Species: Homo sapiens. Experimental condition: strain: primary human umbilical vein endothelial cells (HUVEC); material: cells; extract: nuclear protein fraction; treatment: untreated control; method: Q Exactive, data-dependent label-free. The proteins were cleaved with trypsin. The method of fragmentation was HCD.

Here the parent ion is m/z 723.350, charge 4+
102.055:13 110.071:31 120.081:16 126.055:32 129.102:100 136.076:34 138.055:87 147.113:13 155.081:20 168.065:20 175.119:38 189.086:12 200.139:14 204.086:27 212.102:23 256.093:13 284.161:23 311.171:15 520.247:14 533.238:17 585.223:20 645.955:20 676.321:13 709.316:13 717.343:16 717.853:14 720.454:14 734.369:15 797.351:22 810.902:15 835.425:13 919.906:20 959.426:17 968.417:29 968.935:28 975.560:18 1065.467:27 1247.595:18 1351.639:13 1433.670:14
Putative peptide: TSIVQAAAGGVPGGGSNN[+0.9840]GKTPVC[+57.0215]HQC[+57.0215]HK - 80%; or TSIVQAAAGGVPGGGSN[+0.9840]NGKTPVC[+57.0215]HQC[+57.0215]HK - 5%
Taxon: Homo sapiens
Matched peaks (best match):
147.113  y1+
709.316  y5+
968.417  y7+
1065.467  y8+
533.238  y8++
1351.639  y11+
676.321  y11++
919.906  y17++
645.955  y18+++
189.086  b2+
129.102  y1-H2O+
959.426  y18-H2O++
284.161  b3-H2O+
212.102  internal-PGG
311.171  internal-GGVP
110.071  imm. H